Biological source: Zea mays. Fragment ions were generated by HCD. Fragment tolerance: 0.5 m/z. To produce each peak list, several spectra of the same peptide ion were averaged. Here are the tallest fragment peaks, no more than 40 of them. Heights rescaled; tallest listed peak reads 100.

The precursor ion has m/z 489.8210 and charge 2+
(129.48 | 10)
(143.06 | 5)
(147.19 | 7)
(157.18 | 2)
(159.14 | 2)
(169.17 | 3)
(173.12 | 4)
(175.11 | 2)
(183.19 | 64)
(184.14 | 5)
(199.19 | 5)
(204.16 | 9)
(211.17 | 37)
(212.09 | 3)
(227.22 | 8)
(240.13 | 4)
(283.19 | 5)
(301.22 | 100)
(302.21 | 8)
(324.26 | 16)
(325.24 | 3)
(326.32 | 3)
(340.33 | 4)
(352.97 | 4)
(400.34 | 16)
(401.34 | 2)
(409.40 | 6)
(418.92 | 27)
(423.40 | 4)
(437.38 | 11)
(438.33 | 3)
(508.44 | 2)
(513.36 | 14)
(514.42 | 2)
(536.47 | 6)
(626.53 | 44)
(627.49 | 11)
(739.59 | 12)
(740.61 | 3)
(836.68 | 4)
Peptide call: AAPIIIVPGK
Posterior probability: 99%
Modified residues: none; Theoretical neutral mass: 977.6274 Da; Stretches of unproven order: none
Assigned peaks:
(129.48 | 10) ?
(143.06 | 5) b2
(147.19 | 7) y1
(157.18 | 2) ?
(159.14 | 2) ?
(169.17 | 3) ?
(173.12 | 4) ?
(175.11 | 2) ?
(183.19 | 64) ?
(184.14 | 5) ?
(199.19 | 5) ?
(204.16 | 9) y2
(211.17 | 37) ?
(212.09 | 3) ?
(227.22 | 8) ?
(240.13 | 4) b3
(283.19 | 5) y3-H2O
(301.22 | 100) y3
(302.21 | 8) ?
(324.26 | 16) ?
(325.24 | 3) ?
(326.32 | 3) ?
(340.33 | 4) ?
(352.97 | 4) ?
(400.34 | 16) y4
(401.34 | 2) y4 13C
(409.40 | 6) ?
(418.92 | 27) y8^2
(423.40 | 4) ?
(437.38 | 11) ?
(438.33 | 3) ?
(508.44 | 2) ?
(513.36 | 14) y5
(514.42 | 2) y5 13C
(536.47 | 6) ?
(626.53 | 44) y6
(627.49 | 11) y6 13C
(739.59 | 12) y7
(740.61 | 3) y7 13C
(836.68 | 4) y8